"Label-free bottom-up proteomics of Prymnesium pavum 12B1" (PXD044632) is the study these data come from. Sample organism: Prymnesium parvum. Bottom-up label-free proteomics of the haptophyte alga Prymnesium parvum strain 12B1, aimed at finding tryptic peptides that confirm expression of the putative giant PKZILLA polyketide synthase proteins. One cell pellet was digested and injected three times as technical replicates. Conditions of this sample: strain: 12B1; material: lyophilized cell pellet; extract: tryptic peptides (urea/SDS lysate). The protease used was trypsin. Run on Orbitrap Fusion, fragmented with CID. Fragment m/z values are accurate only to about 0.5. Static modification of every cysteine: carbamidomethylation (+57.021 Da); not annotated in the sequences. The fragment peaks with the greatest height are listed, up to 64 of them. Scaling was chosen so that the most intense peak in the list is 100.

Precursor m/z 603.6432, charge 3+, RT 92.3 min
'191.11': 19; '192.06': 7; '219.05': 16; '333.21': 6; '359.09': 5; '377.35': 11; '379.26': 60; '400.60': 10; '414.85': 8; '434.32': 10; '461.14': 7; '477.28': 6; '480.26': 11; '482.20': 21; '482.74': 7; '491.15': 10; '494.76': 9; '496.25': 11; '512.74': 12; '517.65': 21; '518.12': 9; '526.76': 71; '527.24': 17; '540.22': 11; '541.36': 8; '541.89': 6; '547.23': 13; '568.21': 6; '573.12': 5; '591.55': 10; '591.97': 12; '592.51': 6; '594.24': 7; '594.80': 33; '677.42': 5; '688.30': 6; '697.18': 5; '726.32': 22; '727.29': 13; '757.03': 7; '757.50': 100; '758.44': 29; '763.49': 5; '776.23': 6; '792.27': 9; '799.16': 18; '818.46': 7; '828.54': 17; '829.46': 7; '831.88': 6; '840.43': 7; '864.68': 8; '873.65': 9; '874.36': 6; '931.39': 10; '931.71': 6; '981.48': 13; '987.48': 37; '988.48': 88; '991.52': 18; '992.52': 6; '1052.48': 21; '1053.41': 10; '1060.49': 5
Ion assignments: 434.32 y4 | 547.23 y5 +I | 757.50 y7 +PI | 379.26 y7++ | 828.54 y8 +A | 414.85 y8++ | 991.52 y9 +Y | 496.25 y9++ | 540.22 y10++ +S | 818.46 b7 | 981.48 b8 +Y | 491.15 b8++ | 1052.48 b9 +A | 526.76 b9++ | 688.30 b12++ +PII | 831.88 b15++ +SAE | 482.20 b8-H2O++ | 758.44 y7 13C | 829.46 y8 13C | 992.52 y9 13C | 1053.41 b9 13C
Leading candidate: IHFVM[+15.9949]SSYAPIISAEK - 0.90
PTMs: oxidation on M5
Calculated monoisotopic mass: 1807.9179 Da
Mass error: -5.6 ppm
Bond coverage: 7 of 15
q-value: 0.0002
Measured neutral mass: 1807.908 Da